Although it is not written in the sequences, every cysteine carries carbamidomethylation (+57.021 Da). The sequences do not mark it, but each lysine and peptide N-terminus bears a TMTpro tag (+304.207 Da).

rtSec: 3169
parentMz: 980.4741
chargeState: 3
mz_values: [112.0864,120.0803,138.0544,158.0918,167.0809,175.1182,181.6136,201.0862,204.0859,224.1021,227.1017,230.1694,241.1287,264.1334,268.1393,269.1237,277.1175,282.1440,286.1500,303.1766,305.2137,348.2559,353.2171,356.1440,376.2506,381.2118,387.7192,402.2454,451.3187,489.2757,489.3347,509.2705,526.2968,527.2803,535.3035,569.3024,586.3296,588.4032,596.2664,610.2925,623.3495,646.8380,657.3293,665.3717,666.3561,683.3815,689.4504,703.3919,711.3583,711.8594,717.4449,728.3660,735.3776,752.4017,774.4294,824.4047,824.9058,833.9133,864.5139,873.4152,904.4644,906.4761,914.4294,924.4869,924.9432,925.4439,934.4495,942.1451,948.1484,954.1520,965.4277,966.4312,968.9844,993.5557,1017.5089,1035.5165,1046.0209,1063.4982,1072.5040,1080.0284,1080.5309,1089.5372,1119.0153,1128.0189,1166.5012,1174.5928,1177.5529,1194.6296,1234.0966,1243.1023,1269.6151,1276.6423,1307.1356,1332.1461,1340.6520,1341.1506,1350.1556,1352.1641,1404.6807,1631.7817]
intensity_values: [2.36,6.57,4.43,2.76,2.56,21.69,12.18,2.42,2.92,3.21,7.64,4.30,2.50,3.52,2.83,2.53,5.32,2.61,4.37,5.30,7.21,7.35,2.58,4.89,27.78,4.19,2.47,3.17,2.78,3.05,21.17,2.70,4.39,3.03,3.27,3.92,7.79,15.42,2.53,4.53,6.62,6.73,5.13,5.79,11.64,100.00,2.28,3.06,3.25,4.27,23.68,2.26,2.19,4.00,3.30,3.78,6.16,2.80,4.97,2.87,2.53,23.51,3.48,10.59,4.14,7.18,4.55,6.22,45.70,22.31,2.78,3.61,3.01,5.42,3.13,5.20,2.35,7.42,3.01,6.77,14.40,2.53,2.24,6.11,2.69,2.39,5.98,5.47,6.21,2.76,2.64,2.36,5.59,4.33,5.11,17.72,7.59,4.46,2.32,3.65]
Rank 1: ALVEFESNPEETREPGS[Phospho]PPSVQR [95%]
Modifications: phosphorylation on S17
Chemical formula: C117[13C]7H197N32[15N]2O46P
Theoretical neutral mass: 2938.4034 Da
Mass error: -1.0 ppm
Intensity explained: 59%
Bond coverage: 13 of 22
Protein: Coiled-coil domain-containing protein 86 (CCDC86, Q9H6F5)
Protein positions: 31-53
Precursor neutral mass: 2938.400 Da
Peak assignments: {"immonium R-NH3": 112.09, "immonium F": 120.08, "y(1)-NH3": 158.09, "y(1)": 175.12, "int(PE)": 227.10, "int(PPS-H2O)": 264.13, "int(EF)": 277.12, "int(PPS)": 282.14, "y(2)-NH3": 286.15, "y(2)": 303.18, "tag ion": 305.21, "a(1)": 348.26, "int(PEE)": 356.14, "b(1)": 376.25, "int(PPSV)": 381.21, "y(3)": 402.25, "y(4)": 489.28, "b(2)": 489.33, "int(PPSVQ)": 509.27, "y(5)-NH3": 569.30, "y(5)": 586.33, "b(3)": 588.40, "y(12)-H3PO4^2": 646.84, "y(6)-H2O": 665.37, "y(6)-NH3": 666.36, "y(6)": 683.38, "a(4)": 689.45, "y(13)-H3PO4^2": 711.36, "y(13)-H3PO4^2 M+1": 711.86, "b(4)": 717.44, "y(7)-H3PO4": 752.40, "y(15)-H3PO4^2": 824.40, "y(15)-H3PO4^2 M+1": 824.91, "b(5)": 864.51, "y(9)-H3PO4": 906.48, "y(17)-H3PO4^2": 924.94, "y(17)-H3PO4^2 M+1": 925.44, "b(6)": 993.56, "y(10)-H3PO4": 1035.52, "b(17)-H3PO4^2": 1080.03, "b(17)-H3PO4^2 M+1": 1080.53, "b(18)^2": 1177.55, "b(8)": 1194.63}

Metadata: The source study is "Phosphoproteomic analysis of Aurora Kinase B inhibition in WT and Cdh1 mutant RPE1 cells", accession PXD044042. Organism: Homo sapiens. The sample: strain: RPE1; material: cells; tmt mix: wild type and Cdh1 mutant, barasertib and untreated. Protein cleavage by trypsin. How were the spectra acquired? On Orbitrap Eclipse, using HCD.